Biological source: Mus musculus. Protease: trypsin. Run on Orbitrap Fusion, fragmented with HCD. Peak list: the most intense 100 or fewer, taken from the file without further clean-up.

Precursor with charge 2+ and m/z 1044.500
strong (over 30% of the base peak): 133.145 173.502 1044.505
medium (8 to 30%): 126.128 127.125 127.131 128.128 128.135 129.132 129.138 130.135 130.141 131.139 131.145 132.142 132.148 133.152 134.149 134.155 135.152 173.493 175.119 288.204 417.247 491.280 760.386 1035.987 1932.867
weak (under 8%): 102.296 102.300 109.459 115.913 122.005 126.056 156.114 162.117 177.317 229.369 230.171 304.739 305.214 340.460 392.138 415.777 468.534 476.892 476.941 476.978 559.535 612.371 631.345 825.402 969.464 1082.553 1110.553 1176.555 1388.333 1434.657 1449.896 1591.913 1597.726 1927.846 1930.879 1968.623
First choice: [TMTpro]-GEYGNSGIMDEVDELR (high, 99%)
Explained intensity: 74% | Bonds covered: 11 of 15 | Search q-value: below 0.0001 | Taxon: Mus musculus | Neutral mass: 2086.985 Da | Residues whose order the peaks leave open: G1-E2, G4-N5, M9-D10, V12-D13
Fragment ions:
m/z 175.119: y1
m/z 288.204: y2
m/z 417.247: y3
m/z 631.345: y5
m/z 760.386: y6
m/z 1176.555: y10
m/z 1434.657: y13
m/z 1597.726: y14
m/z 491.280: b2
m/z 825.402: b5
m/z 969.464: b7
m/z 1082.553: b8
m/z 1035.987: parent-NH3 2+
m/z 1044.505: parent 2+
m/z 305.214: cleaved tag
m/z 126.128: reporter
m/z 127.125: reporter
m/z 127.131: reporter
m/z 128.128: reporter
m/z 128.135: reporter
m/z 129.132: reporter
m/z 129.138: reporter
m/z 130.135: reporter
m/z 130.141: reporter
m/z 131.139: reporter
m/z 131.145: reporter
m/z 132.142: reporter
m/z 132.148: reporter
m/z 133.145: reporter
m/z 133.152: reporter
m/z 134.149: reporter
m/z 134.155: reporter
m/z 135.152: reporter